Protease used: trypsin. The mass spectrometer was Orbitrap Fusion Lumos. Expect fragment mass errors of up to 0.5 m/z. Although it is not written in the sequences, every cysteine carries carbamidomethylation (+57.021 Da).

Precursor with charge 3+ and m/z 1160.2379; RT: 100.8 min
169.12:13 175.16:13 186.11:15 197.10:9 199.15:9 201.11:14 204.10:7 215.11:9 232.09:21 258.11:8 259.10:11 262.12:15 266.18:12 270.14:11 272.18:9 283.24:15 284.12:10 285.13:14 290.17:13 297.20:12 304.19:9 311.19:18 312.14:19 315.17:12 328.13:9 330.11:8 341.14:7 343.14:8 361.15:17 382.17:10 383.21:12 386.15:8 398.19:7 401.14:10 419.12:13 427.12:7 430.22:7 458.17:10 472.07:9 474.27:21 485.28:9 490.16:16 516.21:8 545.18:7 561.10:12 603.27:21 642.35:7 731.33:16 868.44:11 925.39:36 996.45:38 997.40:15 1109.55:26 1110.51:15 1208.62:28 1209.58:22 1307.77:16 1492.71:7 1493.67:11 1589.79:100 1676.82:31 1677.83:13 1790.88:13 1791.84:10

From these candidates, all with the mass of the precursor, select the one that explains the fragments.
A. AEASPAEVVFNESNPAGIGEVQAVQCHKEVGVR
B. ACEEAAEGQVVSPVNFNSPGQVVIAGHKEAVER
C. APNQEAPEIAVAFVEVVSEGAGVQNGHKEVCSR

B

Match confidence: 99%
Peak labels: [(175.16, "y1"), (204.10, "a2"), (232.09, "b2"), (304.19, "y2"), (343.14, "b3-H2O"), (361.15, "b3"), (386.15, "y3-NH3"), (472.07, "b4-H2O"), (474.27, "y4"), (490.16, "b4"), (561.10, "b5"), (603.27, "y5"), (731.33, "y6"), (868.44, "y7"), (925.39, "y8"), (996.45, "y9"), (997.40, "y9 M+1"), (1109.55, "y10"), (1110.51, "y10 M+1"), (1208.62, "y11"), (1209.58, "y11 M+1"), (1307.77, "y12"), (1492.71, "y14"), (1589.79, "y15"), (1676.82, "y16"), (1677.83, "y16 M+1"), (1790.88, "y17"), (1791.84, "y17 M+1")]